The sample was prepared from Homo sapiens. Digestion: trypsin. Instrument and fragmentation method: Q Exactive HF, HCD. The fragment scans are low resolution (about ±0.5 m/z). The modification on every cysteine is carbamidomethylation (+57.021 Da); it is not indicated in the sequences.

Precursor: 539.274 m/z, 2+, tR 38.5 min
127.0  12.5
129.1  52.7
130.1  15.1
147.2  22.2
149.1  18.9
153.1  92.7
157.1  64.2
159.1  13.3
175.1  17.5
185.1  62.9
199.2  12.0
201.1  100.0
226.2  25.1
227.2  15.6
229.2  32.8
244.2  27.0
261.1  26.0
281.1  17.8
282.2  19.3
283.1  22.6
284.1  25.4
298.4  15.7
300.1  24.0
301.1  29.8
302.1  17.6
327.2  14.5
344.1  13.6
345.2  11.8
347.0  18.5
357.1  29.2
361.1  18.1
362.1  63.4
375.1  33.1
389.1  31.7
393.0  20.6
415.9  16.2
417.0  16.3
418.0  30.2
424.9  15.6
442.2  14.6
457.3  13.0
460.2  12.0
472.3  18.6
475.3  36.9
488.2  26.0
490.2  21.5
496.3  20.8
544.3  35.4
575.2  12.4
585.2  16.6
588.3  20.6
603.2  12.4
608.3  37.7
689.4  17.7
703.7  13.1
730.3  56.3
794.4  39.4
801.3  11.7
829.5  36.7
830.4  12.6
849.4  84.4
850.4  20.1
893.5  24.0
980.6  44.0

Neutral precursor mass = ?
Mass (neutral) 1076.533 Da, computed as (m/z − 1.00728) × 2.

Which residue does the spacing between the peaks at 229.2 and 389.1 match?
With a residue mass of 160.0, cysteine (C) with carbamidomethylation matches the gap of 159.9.

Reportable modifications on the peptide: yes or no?
None.

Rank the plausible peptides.
1. PMCTLLTNK (0.99)

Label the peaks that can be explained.
147.2 -> y1, 261.1 -> y2, 362.1 -> y3, 475.3 -> y4, 588.3 -> y5, 689.4 -> y6, 849.4 -> y7, 980.6 -> y8, 229.2 -> b2, 389.1 -> b3, 490.2 -> b4, 603.2 -> b5, 129.1 -> y1-H2O, 457.3 -> y4-H2O, 585.2 -> b5-H2O, 201.1 -> a2, 361.1 -> a3, 850.4 -> y7 iso1

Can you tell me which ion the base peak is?
At m/z 201.1: a2, corresponding to the first 2 residues (PM), charge 1+, minus CO.

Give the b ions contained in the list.
b2, b3, b4 and b5.

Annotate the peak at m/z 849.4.
The signal at m/z 849.4 corresponds to y7, namely the last 7 residues (CTLLTNK), charge 1+.

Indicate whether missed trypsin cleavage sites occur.
It has none.